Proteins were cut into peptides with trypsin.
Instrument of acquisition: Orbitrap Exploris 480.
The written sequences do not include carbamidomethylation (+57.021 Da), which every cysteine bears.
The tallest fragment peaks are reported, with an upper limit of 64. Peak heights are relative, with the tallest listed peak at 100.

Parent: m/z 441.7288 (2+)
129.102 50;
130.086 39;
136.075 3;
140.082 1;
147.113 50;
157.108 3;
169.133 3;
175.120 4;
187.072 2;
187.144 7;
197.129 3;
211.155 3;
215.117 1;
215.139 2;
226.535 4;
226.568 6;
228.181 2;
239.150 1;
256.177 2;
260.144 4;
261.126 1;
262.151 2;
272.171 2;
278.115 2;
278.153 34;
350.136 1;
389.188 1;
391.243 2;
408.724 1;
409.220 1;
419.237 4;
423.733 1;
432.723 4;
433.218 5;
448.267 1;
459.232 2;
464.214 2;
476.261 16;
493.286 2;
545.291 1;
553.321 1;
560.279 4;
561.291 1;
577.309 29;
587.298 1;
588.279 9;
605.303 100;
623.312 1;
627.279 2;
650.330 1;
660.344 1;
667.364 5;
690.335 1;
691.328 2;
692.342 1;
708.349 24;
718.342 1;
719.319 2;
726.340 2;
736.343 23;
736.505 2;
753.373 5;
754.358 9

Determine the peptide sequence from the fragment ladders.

From precursor m/z 441.7288 and charge 2+, the neutral mass comes to 881.443 Da.

y series read C-terminus first; origin at water plus a proton (19.018):
y1 147.113: +128.095 = K
y2 278.153: +131.040 = M
y(n) 464.214: +186.061 = maybe W, or A + D, or E + G; order not shown
y(n) 627.279: +163.065 = Y
Going from the last y ion to the whole peptide (MH+): 255.17 = maybe R + V; order not shown

Beginning at a proton (1.007), read the b ions from the N-terminus:
b2 256.177: +255.170 = maybe R + V; order not shown
b3 419.237: +163.060 = Y
b4 476.261: +57.024 = G
b5 605.303: +129.042 = E
b6 736.343: +131.040 = M
What remains between the final b ion and the whole peptide (MH+, less water)? 128.10 = K

What the steps support is [255.170]YGEMK; they leave the rest open.

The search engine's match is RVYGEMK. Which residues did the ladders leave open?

- RV: calculated 255.170, observed 255.170
Its calculated mass is 881.443 Da, and the precursor gives 881.443.

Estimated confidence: firm
Peak identities:
- y1+, 147.113
- y2+, 278.153
- y4+, 464.214
- y5+, 627.279
- b2+, 256.177
- b3+, 419.237
- b4+, 476.261
- b5+, 605.303
- b6+, 736.343
- y1-H2O+, 129.102
- y1-NH3+, 130.086
- y2-H2O+, 260.144
- y2-NH3+, 261.126
- y3-H2O+, 389.188
- b2-NH3+, 239.150
- b4-NH3+, 459.232
- b5-H2O+, 587.298
- b5-NH3+, 588.279
- b6-NH3+, 719.319
- a2+, 228.181
- a3+, 391.243
- a4+, 448.267
- a5+, 577.309
- a6+, 708.349
- prec-H2O++, 432.723
- prec-NH3++, 433.218
- GE internal, 187.072
- YGE internal, 350.136
- Y immonium, 136.075